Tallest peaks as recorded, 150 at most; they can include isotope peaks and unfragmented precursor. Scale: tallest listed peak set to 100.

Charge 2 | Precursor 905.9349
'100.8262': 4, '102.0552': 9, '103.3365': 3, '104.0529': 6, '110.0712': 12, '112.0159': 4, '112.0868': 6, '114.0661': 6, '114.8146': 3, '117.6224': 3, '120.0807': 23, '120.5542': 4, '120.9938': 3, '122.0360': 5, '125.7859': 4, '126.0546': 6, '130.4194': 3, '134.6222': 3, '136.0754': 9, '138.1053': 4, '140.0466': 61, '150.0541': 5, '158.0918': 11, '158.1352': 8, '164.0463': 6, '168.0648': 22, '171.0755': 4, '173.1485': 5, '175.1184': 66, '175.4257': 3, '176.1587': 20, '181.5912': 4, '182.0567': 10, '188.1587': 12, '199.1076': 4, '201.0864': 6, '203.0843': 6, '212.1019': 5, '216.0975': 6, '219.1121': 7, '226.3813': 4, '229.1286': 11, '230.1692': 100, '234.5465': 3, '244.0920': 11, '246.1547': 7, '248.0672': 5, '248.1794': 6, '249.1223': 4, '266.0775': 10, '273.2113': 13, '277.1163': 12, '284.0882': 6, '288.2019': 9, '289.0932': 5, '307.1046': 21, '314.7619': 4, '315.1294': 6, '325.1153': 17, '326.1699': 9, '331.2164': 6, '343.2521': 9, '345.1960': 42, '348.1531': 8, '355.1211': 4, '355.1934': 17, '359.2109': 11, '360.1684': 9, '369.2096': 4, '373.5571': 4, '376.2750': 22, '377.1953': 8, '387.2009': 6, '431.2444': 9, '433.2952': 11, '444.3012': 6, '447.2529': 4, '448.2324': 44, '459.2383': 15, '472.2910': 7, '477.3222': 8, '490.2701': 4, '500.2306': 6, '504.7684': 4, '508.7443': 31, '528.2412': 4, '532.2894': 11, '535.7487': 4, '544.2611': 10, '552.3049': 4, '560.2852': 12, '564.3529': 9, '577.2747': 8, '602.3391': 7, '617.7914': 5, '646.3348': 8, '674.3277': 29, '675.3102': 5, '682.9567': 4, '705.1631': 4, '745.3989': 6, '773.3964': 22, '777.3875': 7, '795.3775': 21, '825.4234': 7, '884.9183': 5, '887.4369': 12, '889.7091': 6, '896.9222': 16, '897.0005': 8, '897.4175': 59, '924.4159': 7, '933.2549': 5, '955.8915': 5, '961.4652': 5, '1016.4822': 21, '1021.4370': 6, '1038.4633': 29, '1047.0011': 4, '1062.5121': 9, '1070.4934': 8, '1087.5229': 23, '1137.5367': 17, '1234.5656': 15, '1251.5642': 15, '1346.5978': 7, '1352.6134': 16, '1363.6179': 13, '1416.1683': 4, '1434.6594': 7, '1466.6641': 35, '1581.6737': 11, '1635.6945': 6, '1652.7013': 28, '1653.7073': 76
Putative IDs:
* [TMT6plex]-DNTNVNEAFEAMAR (prob. 99%)
Modifications: a TMT 6/10/11-plex tag on the N-terminus; Theoretical neutral mass: 1809.8519 Da; Precursor mass error: +1.9 ppm; Explained intensity: 52%; Taxon: Nematostella vectensis
Labelled peaks: [(102.0552, "immonium E"), (104.0529, "immonium M"), (112.0868, "immonium R-NH3"), (120.0807, "immonium F"), (158.0918, "y(1)-NH3"), (175.1184, "y(1)"), (201.0864, "internal EA"), (203.0843, "internal AM"), (216.0975, "internal NT"), (219.1121, "internal AF"), (229.1286, "y(2)-NH3"), (230.1692, "tag ion"), (244.0920, "internal NE"), (246.1547, "y(2)"), (249.1223, "internal FE-CO"), (277.1163, "internal FE"), (315.1294, "internal NEA"), (345.1960, "b(1)"), (348.1531, "internal EAF"), (360.1684, "y(3)-NH3"), (377.1953, "y(3)"), (431.2444, "a(2)"), (448.2324, "y(4)"), (459.2383, "b(2)"), (532.2894, "a(3)"), (560.2852, "b(3)"), (577.2747, "y(5)"), (646.3348, "a(4)"), (674.3277, "b(4)"), (745.3989, "a(5)"), (773.3964, "b(5)"), (795.3775, "y(7)"), (887.4369, "b(6)"), (896.9222, "parent-H2O++"), (897.4175, "parent-NH3++"), (924.4159, "y(8)"), (1016.4822, "b(7)"), (1021.4370, "y(9)-NH3"), (1038.4633, "y(9)"), (1070.4934, "b(8)-NH3"), (1087.5229, "b(8)"), (1137.5367, "y(10)"), (1251.5642, "y(11)"), (1346.5978, "b(10)-NH3"), (1352.6134, "y(12)"), (1363.6179, "b(10)"), (1434.6594, "b(11)"), (1466.6641, "y(13)")]

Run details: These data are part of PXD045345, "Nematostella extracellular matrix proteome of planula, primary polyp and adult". The sample was taken from Nematostella vectensis. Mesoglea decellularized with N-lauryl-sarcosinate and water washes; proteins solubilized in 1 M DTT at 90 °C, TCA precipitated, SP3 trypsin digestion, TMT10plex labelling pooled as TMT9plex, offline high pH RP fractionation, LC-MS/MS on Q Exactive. Recorded for this sample: material: decellularized mesoglea (extracellular matrix). Proteolysis: trypsin. The data come from Q Exactive.